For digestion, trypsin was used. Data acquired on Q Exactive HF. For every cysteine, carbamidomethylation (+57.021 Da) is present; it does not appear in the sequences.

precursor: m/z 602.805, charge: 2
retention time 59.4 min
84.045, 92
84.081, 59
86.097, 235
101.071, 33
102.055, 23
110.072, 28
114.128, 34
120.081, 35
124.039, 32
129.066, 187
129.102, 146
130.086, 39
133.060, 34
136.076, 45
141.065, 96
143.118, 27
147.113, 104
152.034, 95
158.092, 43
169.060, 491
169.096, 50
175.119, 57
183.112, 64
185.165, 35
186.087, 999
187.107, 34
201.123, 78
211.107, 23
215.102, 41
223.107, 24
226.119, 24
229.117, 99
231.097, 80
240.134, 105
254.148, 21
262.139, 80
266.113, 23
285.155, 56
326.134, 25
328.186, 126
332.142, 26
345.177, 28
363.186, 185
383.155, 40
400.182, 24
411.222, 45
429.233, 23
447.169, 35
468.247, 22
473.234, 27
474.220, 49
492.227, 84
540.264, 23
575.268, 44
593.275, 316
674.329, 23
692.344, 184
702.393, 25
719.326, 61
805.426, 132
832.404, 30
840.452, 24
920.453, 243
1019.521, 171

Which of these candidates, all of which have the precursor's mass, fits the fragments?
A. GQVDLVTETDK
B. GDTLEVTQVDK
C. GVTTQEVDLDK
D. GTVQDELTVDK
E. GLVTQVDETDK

A, which is GQVDLVTETDK.

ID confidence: 0.99
Ions assigned: y1+ +K (147.113); y2+ +D (262.139); y3+ +T (363.186); y4+ +E (492.227); y5+ +T (593.275); y6+ +V (692.344); y7+ +L (805.426); y8+ +D (920.453); y9+ +V (1019.521); b2+ +GQ (186.087); b3+ +V (285.155); b4+ +D (400.182); y1-H2O+ (129.102); y1-NH3+ (130.086); y3-H2O+ (345.177); y4-H2O+ (474.220); y5-H2O+ (575.268); y6-H2O+ (674.329); b2-NH3+ (169.060); b4-NH3+ (383.155); a2+ (158.092); internal-VT-H2O (183.112); internal-VD-CO (187.107); internal-VT (201.123); internal-VD (215.102); internal-DL (229.117); internal-TE (231.097); internal-VDL (328.186); internal-TET (332.142); internal-DLVT (429.233); internal-TETD (447.169); Imm-E-H2O (84.045); Imm-K-NH3 (84.081); Imm-L/I (86.097); Imm-Q (101.071); Imm-E (102.055)